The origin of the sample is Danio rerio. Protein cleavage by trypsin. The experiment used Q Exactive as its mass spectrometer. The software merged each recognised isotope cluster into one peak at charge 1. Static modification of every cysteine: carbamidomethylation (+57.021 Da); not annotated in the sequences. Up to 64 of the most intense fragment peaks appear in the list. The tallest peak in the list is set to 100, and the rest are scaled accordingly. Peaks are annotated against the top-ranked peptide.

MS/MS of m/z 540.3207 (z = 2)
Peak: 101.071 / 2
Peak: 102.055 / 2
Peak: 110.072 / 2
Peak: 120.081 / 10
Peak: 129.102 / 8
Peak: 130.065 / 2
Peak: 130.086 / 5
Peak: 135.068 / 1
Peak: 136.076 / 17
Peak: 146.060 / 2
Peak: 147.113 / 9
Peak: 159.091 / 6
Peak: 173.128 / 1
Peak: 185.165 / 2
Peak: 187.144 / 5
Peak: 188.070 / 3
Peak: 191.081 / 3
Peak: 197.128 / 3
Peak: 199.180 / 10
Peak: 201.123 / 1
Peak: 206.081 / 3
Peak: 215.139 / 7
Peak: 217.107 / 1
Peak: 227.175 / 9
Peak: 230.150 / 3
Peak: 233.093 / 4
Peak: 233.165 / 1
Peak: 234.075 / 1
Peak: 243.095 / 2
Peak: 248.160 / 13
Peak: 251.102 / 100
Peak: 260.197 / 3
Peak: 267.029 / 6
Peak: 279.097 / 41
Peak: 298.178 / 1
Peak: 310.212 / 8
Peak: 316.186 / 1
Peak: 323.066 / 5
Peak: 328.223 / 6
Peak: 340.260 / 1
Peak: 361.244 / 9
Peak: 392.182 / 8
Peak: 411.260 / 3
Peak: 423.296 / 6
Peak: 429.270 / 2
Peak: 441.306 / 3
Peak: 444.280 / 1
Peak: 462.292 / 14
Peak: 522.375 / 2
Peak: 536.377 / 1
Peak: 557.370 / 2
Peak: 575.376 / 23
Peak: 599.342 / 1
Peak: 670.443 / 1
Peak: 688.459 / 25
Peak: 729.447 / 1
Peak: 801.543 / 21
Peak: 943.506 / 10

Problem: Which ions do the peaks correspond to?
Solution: y1 (147.113) | y2 (248.160) | y3 (361.244) | y4 (462.292) | y5 (575.376) | y6 (688.459) | y7 (801.543) | b2 (279.097) | b3 (392.182) | y1-H2O (129.102) | y1-NH3 (130.086) | y2-H2O (230.150) | y4-H2O (444.280) | y5-H2O (557.370) | y6-H2O (670.443) | a2 (251.102) | int LT-CO (187.144) | int LT-H2O (197.128) | int LI-CO (199.180) | int LT (215.139) | int LI (227.175) | int TLT-H2O (298.178) | int ILT-H2O (310.212) | int TLT (316.186) | int ILT (328.223) | int LIL (340.260) | int LTLT (429.270) | int LILT (441.306) | Y immonium (136.076)

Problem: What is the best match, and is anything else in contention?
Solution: DYLILTLTK 99%

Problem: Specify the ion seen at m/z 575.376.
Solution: The peak at m/z 575.376 comes from y5, that is, the last 5 residues (LTLTK), charge 1+.

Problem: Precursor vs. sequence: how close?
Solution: Referenced to the computed m/z of 540.3210, the error is -0.5 ppm.